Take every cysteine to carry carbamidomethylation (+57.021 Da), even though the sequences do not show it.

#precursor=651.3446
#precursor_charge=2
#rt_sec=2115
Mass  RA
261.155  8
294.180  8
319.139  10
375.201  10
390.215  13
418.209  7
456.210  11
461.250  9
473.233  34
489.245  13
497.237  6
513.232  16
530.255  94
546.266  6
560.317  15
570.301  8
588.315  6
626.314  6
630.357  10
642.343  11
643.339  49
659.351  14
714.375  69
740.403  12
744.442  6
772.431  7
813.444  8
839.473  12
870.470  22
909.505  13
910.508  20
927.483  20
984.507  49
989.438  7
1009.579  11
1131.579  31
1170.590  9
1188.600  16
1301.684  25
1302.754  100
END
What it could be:
1. LGFGGGVALGPDNK [0.99]
Modified residues: none
Theoretical neutral mass: 1300.6776 Da
Precursor error: -2.2 ppm
Explained intensity: 72%
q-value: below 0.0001
Source protein: Beta-barrel assembly machine (BAM) protein BamB (bamB, A0A0H3C8T6)
Protein positions: 179-192
Organism: Caulobacter vibrioides
Measured neutral mass: 1300.675 Da
Marked peaks:
y2 +NK 261.16
y4 +PD 473.23
y5 +G 530.26
y6 +L 643.34
y7 +A 714.38
y8 +V 813.44
y9 +G 870.47
y10 +G 927.48
y11 +G 984.51
y12 +F 1131.58
y13 +G 1188.60
b4 375.20
b6 +GG 489.25
b7 +V 588.32
b8 +A 659.35
b9 +L 772.43
y4-NH3 456.21
y5-NH3 513.23
y6-NH3 626.31
y13-H2O 1170.59
b7-H2O 570.30
a6 461.25
a7 560.32
a9 744.44
precursor-H2O++ 642.34
precursor 1301.68
int GFGG 319.14
Further peaks fit a co-eluting peptide: LRADGLNVAVFK (2+, m/z 651.88): y2 294.18, b7 740.40, b8 839.47, b9 910.51, b10 1009.58

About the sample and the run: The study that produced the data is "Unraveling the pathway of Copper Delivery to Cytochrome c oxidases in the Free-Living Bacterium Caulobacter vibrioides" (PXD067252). Derived from Caulobacter vibrioides NA1000. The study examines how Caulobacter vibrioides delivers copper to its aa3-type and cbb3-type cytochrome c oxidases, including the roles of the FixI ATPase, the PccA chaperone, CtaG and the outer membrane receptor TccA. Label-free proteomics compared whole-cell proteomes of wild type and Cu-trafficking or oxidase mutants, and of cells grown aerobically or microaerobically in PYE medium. The sample: strain: NA1000; material: whole cells. The peptides result from digestion with trypsin. Mass spectrometer: timsTOF Pro.